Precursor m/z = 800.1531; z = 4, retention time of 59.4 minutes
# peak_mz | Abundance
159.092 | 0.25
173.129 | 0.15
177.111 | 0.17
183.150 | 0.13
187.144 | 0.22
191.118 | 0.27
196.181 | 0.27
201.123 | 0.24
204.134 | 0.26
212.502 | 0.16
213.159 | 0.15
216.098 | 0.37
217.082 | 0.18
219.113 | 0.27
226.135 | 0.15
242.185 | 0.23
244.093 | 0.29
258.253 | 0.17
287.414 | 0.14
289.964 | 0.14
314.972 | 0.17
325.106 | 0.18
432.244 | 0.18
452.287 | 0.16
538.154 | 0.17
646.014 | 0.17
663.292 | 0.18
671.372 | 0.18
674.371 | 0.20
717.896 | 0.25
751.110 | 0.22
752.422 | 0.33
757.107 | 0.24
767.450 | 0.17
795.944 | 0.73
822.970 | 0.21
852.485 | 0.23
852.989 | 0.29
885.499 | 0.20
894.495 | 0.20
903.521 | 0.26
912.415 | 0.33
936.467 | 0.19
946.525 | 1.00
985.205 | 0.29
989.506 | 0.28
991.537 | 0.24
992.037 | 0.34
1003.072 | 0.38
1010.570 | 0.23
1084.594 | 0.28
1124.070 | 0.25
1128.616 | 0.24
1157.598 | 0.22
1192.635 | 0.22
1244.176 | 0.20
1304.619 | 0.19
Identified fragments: 204.134 y2 +GK, 432.244 y4 +LD, 674.371 y6 +IE, 717.896 y12²⁺, 795.944 y14²⁺ +GV, 852.485 y15²⁺ +I, 946.525 y17²⁺ +ST, 1003.072 y18²⁺ +I, 1084.594 y19²⁺ +Y, 752.422 y20³⁺ +S, 1192.635 y21²⁺ +E, 219.113 b2 +FA, 894.495 y16-NH3²⁺, 191.118 a2, 852.989 y15²⁺ 13C
First choice: FADDTYTESYISTIGVDFKIRTIELDGK
Conf.: highly likely
Other candidates: none close
PTMs: none; Chemical formula: C144H221N33O49; Theoretical neutral mass: 3196.5816 Da; Precursor mass error: +0.5 ppm; Matched intensity: 36%; Species: Drosophila melanogaster; Neutral mass: 3196.583 Da; Stretches of unproven order: F1-A2, D3-T7, S12-T13, G15-V16, D17-T22, I23-E24, L25-D26, G27-K28

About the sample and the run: The sample originates from Drosophila melanogaster. Ovaries lysed in SDS, acetone precipitated, urea denatured, reduced, alkylated, trypsin digested; biotinylated peptides enriched on streptavidin beads and eluted with acetonitrile/TFA; label-free LC-MS/MS on Orbitrap Eclipse. Sample details: material: ovary; extract: streptavidin-enriched biotinylated peptides. The protein sample was treated with trypsin for digestion. The instrument in this experiment was Orbitrap Eclipse; ions were fragmented by HCD.